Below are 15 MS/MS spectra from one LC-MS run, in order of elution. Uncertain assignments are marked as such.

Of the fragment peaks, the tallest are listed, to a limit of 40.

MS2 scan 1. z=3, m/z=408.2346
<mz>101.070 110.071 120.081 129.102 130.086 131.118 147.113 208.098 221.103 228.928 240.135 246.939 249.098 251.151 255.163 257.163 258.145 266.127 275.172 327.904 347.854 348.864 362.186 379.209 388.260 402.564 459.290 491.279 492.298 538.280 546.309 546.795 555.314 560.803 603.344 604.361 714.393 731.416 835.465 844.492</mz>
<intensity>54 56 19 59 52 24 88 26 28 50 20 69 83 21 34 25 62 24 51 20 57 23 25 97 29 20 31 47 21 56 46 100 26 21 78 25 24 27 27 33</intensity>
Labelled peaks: Q immonium (101.070) | H immonium (110.071) | y1-H2O (129.102) | y1-NH3 (130.086) | y1 (147.113) | internal HL (251.151) | y2-H2O (257.163) | y2-NH3 (258.145) | internal QH (266.127) | y2 (275.172) | b3-NH3 (362.186) | b3 (379.209) | y3 (388.260) | precursor-NH3+++ (402.564) | y4 (459.290) | y9++ (491.279) | b4 (492.298) | y10-H2O++ (546.309) | y10-NH3++ (546.795) | y10++ (555.314) | y6 (603.344) | y7 (731.416) | y8 (844.492)
Call: LQHLQGSALQK
Confidence in the match: very high
Next best: none
Backbone bonds with an ion: 9 of 10 | Protein: Coiled-coil domain-containing protein 22 (CCDC22, O60826) | Taxon: Homo sapiens | Neutral mass: 1221.682 Da | Residues the ladder does not order: G6-S7

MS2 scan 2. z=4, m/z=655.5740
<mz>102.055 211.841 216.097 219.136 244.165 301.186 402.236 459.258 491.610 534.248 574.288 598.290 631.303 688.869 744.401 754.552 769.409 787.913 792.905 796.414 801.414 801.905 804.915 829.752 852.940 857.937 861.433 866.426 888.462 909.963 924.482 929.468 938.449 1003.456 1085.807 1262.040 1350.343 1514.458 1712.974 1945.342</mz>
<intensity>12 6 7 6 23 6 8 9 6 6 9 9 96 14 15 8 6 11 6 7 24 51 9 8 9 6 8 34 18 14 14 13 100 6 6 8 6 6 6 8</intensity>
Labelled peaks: E immonium (102.055) | b3 (216.097) | y2 (244.165) | y3 (301.186) | y4 (402.236) | y5 (459.258) | y6 (574.288) | y7 (631.303) | b13++ (688.869) | y8 (744.401) | b15-H2O++ (792.905) | b8 (801.414) | b15++ (801.905) | b16++ (866.426) | b9 (888.462) | b18++ (938.449)
Call: GGTLQRSTSFRQGPEESGLGDGTGPK
Confidence in the match: very high
Next best: none
Backbone bonds with an ion: 13 of 25 | Protein: Unconventional myosin-XVIIIa (MYO18A, Q92614) | Taxon: Homo sapiens | Neutral mass: 2618.267 Da | Residues the ladder does not order: G1-T3, L4-T8, F10-G13, P14-E15, S17-G18, P25-K26

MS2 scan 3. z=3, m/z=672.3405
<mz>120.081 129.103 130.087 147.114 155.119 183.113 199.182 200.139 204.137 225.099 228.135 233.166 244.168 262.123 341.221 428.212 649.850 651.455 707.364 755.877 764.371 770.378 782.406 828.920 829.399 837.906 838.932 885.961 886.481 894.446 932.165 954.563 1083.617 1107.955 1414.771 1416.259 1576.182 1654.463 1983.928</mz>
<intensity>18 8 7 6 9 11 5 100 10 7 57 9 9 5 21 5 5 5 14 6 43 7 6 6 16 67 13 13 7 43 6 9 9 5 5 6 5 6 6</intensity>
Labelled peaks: F immonium (120.081) | y1-H2O (129.103) | y1-NH3 (130.087) | y1 (147.114) | a2 (200.139) | y2 (204.137) | b2 (228.135) | b3 (341.221) | y13++ (764.371) | b14-H2O++ (828.920) | b14-NH3++ (829.399) | b14++ (837.906) | y15++ (894.446)
Call: NLLFNDNTEC[+57.0215]LARLHGK
Confidence in the match: high
Next best: none
Backbone bonds with an ion: 6 of 16 | Protein: Lactotransferrin (LTF, P02788) | Taxon: Homo sapiens | Neutral mass: 2014.000 Da | Residues the ladder does not order: N1-L2, N5-L14

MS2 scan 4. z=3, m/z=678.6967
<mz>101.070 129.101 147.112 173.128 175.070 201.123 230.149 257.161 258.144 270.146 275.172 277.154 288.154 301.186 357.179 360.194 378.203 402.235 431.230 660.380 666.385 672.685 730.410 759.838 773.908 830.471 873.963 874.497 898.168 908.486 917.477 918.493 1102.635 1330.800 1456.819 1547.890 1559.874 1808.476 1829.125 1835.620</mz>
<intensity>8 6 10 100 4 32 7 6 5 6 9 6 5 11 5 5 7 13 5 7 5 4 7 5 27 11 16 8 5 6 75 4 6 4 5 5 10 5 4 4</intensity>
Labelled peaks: Q immonium (101.070) | y1-H2O (129.101) | y1 (147.112) | a2 (173.128) | internal SS (175.070) | b2 (201.123) | y2-H2O (257.161) | y2-NH3 (258.144) | b3-H2O (270.146) | y2 (275.172) | b3 (288.154) | b4-H2O (357.179) | precursor-H2O+++ (672.685) | y13++ (773.908) | y15++ (873.963) | y16-H2O++ (908.486) | y16++ (917.477) | y9 (1102.635)
Call: TVSSLSEDLESTRQIIQK
Confidence in the match: high
Next best: none
Backbone bonds with an ion: 6 of 17 | Protein: Multimerin-1 (MMRN1, Q13201) | Taxon: Homo sapiens | Neutral mass: 2033.068 Da | Residues the ladder does not order: T1-V2, S4-L5, S6-L9, E10-I16

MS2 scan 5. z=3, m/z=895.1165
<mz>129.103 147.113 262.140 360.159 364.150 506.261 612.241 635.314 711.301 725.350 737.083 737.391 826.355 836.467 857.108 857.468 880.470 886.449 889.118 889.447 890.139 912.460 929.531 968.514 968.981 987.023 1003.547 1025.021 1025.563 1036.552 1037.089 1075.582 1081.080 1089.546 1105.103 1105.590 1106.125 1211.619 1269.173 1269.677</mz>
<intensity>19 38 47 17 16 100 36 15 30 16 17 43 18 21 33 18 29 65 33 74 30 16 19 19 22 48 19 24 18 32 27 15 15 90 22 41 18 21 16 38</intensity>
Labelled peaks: y1-H2O (129.103) | y1 (147.113) | y2 (262.140) | internal PFD (360.159) | y4 (506.261) | b6 (612.241) | y5 (635.314) | b7 (711.301) | y14++ (836.467) | precursor-H2O+++ (889.118) | precursor-NH3+++ (889.447) | y17++ (987.023) | b19++ (1025.021) | y18++ (1036.552) | b20++ (1089.546) | y19++ (1105.103) | b22++ (1211.619)
Call: DSSGQHVDVSPTSQRLQLLEPFDK
Confidence in the match: high
Next best: none
Backbone bonds with an ion: 8 of 23 | Protein: Aconitate hydratase, mitochondrial (ACO2, Q99798) | Taxon: Homo sapiens | Neutral mass: 2682.328 Da | Residues the ladder does not order: D1-Q5, D8-S10, P11-L19, P21-F22

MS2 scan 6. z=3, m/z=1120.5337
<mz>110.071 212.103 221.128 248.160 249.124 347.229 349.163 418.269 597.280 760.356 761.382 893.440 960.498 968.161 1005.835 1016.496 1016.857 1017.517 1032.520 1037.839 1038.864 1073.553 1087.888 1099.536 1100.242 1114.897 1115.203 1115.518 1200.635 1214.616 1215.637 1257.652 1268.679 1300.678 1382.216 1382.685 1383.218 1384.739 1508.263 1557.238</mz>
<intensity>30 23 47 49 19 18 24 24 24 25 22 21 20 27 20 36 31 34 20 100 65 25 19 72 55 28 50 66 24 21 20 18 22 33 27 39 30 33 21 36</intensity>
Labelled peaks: H immonium (110.071) | a2 (221.128) | y2 (248.160) | b2 (249.124) | y3 (347.229) | internal PNH (349.163) | y4 (418.269) | b5 (597.280) | b6 (760.356) | y14++ (761.382) | y28+++ (1037.839) | y10 (1115.518)
Call: TFPNHYSIVTGLYEESHGIVANSM[+15.9949]YDAVTK
Confidence in the match: high
Next best: none
Backbone bonds with an ion: 8 of 29 | Protein: Bis(5'-adenosyl)-triphosphatase ENPP4 (ENPP4, Q9Y6X5) | Taxon: Homo sapiens | Neutral mass: 3358.579 Da | Residues the ladder does not order: T1-F2, P3-H5, S7-S16, H17-V20, A21-D26, T29-K30

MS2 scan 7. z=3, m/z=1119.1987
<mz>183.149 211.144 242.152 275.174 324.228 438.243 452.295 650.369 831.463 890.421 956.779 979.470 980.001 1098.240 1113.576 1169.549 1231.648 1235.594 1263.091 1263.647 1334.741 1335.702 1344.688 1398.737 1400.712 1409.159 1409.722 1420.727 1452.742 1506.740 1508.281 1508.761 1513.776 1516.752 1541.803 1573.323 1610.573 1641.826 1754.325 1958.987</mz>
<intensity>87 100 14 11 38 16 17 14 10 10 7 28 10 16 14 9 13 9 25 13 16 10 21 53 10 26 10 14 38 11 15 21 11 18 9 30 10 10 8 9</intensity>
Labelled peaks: a2 (183.149) | b2 (211.144) | internal IQ (242.152) | y2 (275.174) | b3 (324.228) | y3 (438.243) | b4 (452.295) | b18++ (979.470) | y22++ (1263.091) | y24++ (1409.159)
Call: PIIQSEYGAETIAGFHQDPPLM[+15.9949]FTEEYQK
Confidence in the match: high
Next best: none
Backbone bonds with an ion: 8 of 28 | Protein: Beta-glucuronidase (GUSB, P08236) | Taxon: Homo sapiens | Neutral mass: 3354.574 Da | Residues the ladder does not order: P1-I2, E6-Y7, G8-D18, P19-E26, Q28-K29

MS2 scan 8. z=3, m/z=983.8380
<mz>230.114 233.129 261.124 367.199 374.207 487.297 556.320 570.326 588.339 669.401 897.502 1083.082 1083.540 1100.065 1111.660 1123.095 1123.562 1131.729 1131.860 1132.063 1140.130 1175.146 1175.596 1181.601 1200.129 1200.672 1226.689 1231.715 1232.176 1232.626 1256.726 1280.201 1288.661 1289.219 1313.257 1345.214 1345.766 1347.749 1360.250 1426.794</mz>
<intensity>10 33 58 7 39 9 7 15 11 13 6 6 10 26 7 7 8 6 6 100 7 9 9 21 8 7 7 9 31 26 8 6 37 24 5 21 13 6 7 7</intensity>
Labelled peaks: a2 (233.129) | b2 (261.124) | y3 (367.199) | b3 (374.207) | b4 (487.297) | y9++ (556.320) | b5-H2O (570.326) | b5 (588.339) | b6-H2O (669.401) | y18++ (1083.540) | y19-CH4SO++ (1100.065) | y19-NH3++ (1123.562) | y19++ (1132.063) | y20++ (1181.601) | y22++ (1288.661) | y23++ (1345.214)
Call: PYILTVPGHLDEM[+15.9949]QLDIQARYIYGK
Confidence in the match: high
Next best: none
Backbone bonds with an ion: 8 of 24 | Neutral mass: 2948.492 Da | Residues the ladder does not order: P1-Y2, G8-D16, I17-I22, Y23-K25

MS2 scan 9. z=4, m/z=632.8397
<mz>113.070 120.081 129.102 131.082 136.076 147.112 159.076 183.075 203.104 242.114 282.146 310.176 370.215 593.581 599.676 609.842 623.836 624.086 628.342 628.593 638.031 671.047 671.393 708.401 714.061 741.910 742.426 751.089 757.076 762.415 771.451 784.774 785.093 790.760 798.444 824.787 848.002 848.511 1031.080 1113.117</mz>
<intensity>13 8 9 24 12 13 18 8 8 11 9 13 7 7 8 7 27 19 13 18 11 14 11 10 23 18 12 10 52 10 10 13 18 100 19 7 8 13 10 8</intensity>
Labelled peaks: y1-H2O (129.102) | a2 (131.082) | Y immonium (136.076) | y1 (147.112) | b2 (159.076) | internal TT (203.104) | b3-H2O (242.114) | y2 (310.176) | precursor-H2O++++ (628.342) | precursor-H2O++++ iso1 (628.593) | y14+++ (638.031) | y15+++ (671.047) | y16+++ (714.061) | y17+++ (757.076) | y18+++ (790.760)
Call: GTTEEVC[+57.0215]RIYLLRILHTYYK
Confidence in the match: high
Next best: none
Backbone bonds with an ion: 7 of 19 | Neutral mass: 2527.330 Da | Residues the ladder does not order: G1-T2, C7-Y18

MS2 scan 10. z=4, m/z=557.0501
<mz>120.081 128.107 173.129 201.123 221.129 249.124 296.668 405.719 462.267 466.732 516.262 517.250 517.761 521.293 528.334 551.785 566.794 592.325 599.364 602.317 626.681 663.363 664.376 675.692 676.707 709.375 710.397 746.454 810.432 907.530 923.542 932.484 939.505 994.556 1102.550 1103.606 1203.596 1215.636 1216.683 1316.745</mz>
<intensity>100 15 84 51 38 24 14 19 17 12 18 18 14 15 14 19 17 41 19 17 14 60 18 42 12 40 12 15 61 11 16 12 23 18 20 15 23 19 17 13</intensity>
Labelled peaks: F immonium (120.081) | a2 (173.129) | b2 (201.123) | internal TF-CO (221.129) | internal TF (249.124) | y5++ (296.668) | y7++ (405.719) | y8++ (462.267) | y4 (521.293) | b9++ (566.794) | y5 (592.325) | y6-CH4SO (599.364) | y6 (663.363) | y17+++ (675.692) | y18+++ (709.375) | y7 (810.432) | y16++ (939.505) | y9 (994.556)
Call: VTFEELRQEVALFAAAM[+15.9949]RK
Confidence in the match: very high
Next best: none
Backbone bonds with an ion: 10 of 18 | Protein: Acetoacetyl-CoA synthetase (AACS, Q86V21) | Taxon: Homo sapiens | Neutral mass: 2224.171 Da | Residues the ladder does not order: E4-E9, A16-K19

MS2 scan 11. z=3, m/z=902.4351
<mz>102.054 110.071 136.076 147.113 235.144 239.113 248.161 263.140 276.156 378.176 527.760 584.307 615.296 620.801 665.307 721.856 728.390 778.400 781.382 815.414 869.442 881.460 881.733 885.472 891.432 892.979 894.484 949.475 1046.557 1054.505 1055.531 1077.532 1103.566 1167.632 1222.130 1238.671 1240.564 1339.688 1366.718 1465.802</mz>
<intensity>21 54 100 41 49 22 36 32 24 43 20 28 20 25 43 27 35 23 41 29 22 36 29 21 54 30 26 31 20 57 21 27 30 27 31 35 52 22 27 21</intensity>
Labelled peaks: E immonium (102.054) | H immonium (110.071) | Y immonium (136.076) | y1 (147.113) | a2 (235.144) | b2 (263.140) | y2 (276.156) | b8++ (527.760) | b9++ (584.307) | b5 (615.296) | y18+++ (781.382) | b7 (891.432) | b8 (1054.505) | y9 (1240.564)
Call: VYTHNLYYLAQVYQHLEM[+15.9949]FEK
Confidence in the match: high
Next best: none
Backbone bonds with an ion: 9 of 20 | Protein: KIF-binding protein (KIFBP, Q96EK5) | Taxon: Homo sapiens | Neutral mass: 2704.283 Da | Residues the ladder does not order: V1-Y2, H4-N5, L6-Y7, A10-V12, Y13-F19

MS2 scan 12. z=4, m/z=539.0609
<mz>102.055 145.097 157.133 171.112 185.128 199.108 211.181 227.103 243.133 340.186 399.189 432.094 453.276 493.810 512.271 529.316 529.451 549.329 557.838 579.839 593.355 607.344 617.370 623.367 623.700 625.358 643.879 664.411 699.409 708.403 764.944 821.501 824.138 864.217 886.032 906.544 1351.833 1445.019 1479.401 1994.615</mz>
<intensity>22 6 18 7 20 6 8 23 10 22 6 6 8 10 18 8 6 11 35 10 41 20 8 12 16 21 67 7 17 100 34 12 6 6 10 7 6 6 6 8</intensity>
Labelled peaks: E immonium (102.055) | a2 (157.133) | internal TP-CO (171.112) | b2 (185.128) | internal TP (199.108) | internal PE (227.103) | internal EL (243.133) | internal PEL (340.186) | internal ATPE (399.189) | y8++ (493.810) | b5 (512.271) | y9-NH3++ (549.329) | y9++ (557.838) | y10++ (593.355) | b6-H2O (607.344) | y16+++ (623.367) | y16+++ iso1 (623.700) | b6 (625.358) | y11++ (643.879) | y12++ (708.403) | y13++ (764.944)
Call: LATPELLETAQALERTLRK
Confidence in the match: very high
Next best: none
Backbone bonds with an ion: 9 of 18 | Protein: eEF1A lysine and N-terminal methyltransferase (METTL13, Q8N6R0) | Taxon: Homo sapiens | Neutral mass: 2152.214 Da | Residues the ladder does not order: L1-A2, P4-E5, A12-K19

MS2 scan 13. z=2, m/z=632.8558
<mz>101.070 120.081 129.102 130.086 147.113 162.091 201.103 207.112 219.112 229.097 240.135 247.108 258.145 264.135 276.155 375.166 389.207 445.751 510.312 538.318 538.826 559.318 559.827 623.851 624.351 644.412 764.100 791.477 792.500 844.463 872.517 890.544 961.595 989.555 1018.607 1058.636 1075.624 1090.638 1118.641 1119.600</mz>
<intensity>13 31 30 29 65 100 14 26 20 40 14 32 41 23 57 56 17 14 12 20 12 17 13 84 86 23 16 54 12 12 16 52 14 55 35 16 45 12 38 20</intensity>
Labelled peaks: Q immonium (101.070) | F immonium (120.081) | y1-H2O (129.102) | y1-NH3 (130.086) | y1 (147.113) | a1 (162.091) | a2 (219.112) | b2-H2O (229.097) | b2 (247.108) | y2-H2O (258.145) | y2 (276.155) | b3 (375.166) | b6++ (389.207) | b7++ (445.751) | y9++ (538.318) | precursor-H2O++ (623.851) | precursor-NH3++ (624.351) | y5 (644.412) | y6 (791.477) | y7 (890.544) | b8 (989.555) | y8 (1018.607) | y9 (1075.624)
Call: [+42.0106]-FGQVFRLVEK
Confidence in the match: very high
Next best: none
Backbone bonds with an ion: 9 of 9 | Protein: Myosin light chain kinase, smooth muscle (MYLK, Q15746) | Taxon: Homo sapiens | Neutral mass: 1263.697 Da | Residues the ladder does not order: none

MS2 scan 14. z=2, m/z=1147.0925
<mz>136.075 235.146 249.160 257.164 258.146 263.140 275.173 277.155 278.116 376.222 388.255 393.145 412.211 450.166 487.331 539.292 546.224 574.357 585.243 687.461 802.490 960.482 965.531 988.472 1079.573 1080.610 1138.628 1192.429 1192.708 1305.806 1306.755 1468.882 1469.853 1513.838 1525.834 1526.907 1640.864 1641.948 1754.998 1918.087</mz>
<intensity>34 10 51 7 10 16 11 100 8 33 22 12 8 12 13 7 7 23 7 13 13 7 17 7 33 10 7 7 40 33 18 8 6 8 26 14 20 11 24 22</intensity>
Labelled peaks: Y immonium (136.075) | internal YV-CO (235.146) | a2 (249.160) | y2-NH3 (258.146) | internal YV (263.140) | y2 (275.173) | b2 (277.155) | internal YN (278.116) | b3 (376.222) | y3 (388.255) | internal YNDG (450.166) | y4 (487.331) | b4 (539.292) | y5 (574.357) | y8 (965.531) | y9 (1079.573) | y13 (1525.834) | y14 (1640.864)
Call: LYVYNDGYLLNYDLSVLQK
Confidence in the match: very high
Next best: none
Backbone bonds with an ion: 11 of 18 | Protein: Olfactomedin-4 (OLFM4, Q6UX06) | Taxon: Homo sapiens | Neutral mass: 2292.170 Da | Residues the ladder does not order: L1-Y2, G7-L10, Y12-L14, Q18-K19

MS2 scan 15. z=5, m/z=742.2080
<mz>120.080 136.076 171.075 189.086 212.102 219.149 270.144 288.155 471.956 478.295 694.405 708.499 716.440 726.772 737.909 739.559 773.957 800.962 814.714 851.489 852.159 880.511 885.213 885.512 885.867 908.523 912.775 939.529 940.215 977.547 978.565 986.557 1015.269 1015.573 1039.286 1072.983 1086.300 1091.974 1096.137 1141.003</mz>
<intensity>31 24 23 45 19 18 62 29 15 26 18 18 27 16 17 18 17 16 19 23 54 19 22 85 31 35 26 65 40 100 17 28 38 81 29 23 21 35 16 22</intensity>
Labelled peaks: F immonium (120.080) | Y immonium (136.076) | b2-H2O (171.075) | b2 (189.086) | b3-H2O (270.144) | b3 (288.155) | y12++ (716.440) | y13++ (773.957) | y23+++ (852.159) | y25+++ (939.529) | y26+++ (977.547) | y18++ (986.557)
Call: STVFGTALNYVSLRILGVGPDDPDLVRARNILHK
Confidence in the match: low
Next best: none
Neutral mass: 3706.004 Da

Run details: Source organism: Homo sapiens. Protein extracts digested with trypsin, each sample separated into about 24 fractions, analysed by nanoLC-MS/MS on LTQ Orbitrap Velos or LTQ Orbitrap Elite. Proteolysis: trypsin. Fragmentation | HCD.